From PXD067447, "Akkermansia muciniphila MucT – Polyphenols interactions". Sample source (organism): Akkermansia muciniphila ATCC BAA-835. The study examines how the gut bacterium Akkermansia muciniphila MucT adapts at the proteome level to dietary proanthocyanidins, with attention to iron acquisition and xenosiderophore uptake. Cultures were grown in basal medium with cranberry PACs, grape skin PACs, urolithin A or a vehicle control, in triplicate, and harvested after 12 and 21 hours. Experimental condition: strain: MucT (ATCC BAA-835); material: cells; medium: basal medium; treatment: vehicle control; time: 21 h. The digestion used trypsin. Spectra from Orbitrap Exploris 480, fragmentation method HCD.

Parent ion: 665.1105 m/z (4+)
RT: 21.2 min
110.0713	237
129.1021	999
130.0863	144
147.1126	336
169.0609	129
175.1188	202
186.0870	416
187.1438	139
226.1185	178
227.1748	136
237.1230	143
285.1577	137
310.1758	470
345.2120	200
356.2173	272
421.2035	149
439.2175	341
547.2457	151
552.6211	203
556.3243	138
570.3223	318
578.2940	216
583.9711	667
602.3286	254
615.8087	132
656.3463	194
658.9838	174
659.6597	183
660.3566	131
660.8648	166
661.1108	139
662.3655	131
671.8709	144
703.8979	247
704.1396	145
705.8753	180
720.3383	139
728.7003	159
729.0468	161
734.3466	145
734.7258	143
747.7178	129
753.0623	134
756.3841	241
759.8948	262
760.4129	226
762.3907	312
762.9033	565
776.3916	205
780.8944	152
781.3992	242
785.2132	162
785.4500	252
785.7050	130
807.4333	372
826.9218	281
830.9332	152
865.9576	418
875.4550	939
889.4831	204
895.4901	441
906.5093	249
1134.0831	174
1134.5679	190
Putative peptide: TINRLEKFHYVPREDGGNGTLLK
How sure: 0.60
Alternative assignments: none close
Peak identities: immonium H at 110.0713; y1-H2O at 129.1021; y1-NH3 at 130.0863; y1 at 147.1126; y3(2+) at 187.1438; y15(3+) at 552.6211; b9(2+) at 570.3223; b19(3+) at 728.7003; y14(2+) at 759.8948; b20(3+) at 762.3907; b20-H2O(2+) at 1134.0831; b20-NH3(2+) at 1134.5679